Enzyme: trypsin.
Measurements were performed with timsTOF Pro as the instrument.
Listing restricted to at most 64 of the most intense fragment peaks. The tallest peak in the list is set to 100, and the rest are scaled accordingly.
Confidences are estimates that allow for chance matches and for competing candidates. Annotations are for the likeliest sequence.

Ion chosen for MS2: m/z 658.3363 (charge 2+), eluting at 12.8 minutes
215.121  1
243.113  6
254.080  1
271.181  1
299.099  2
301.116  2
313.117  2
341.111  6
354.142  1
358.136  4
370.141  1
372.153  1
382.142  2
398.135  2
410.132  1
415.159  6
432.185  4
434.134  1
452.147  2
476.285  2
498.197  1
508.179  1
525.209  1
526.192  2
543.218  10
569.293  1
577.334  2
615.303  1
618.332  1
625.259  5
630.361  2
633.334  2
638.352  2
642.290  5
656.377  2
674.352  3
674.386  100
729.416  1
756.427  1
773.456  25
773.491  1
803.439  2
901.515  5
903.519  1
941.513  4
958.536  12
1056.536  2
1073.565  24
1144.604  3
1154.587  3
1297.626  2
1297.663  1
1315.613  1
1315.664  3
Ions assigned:
ion	m/z
y4	476.285
y5 +T	577.334
y6 +P	674.386
y7 +V	773.456
y8 +Q	901.515
y9 +G	958.536
y10 +D	1073.565
y11 +A	1144.604
b2 +(+57.02)-NA	243.113
b3 +D	358.136
b4 +G	415.159
b5 +Q	543.218
b6 +V	642.290
y2-NH3	271.181
y6-H2O	656.377
y7-NH3	756.427
y9-NH3	941.513
y10-NH3	1056.536
b3-NH3	341.111
b4-NH3	398.135
b5-H2O	525.209
b5-NH3	526.192
b6-NH3	625.259
parent	1315.664
internal DGQ	301.116
internal ADGQ	372.153
Best candidate: (+57.02)-NADGQVPTSTLR
Posterior probability: 0.75
Precursor neutral mass: 1314.658 Da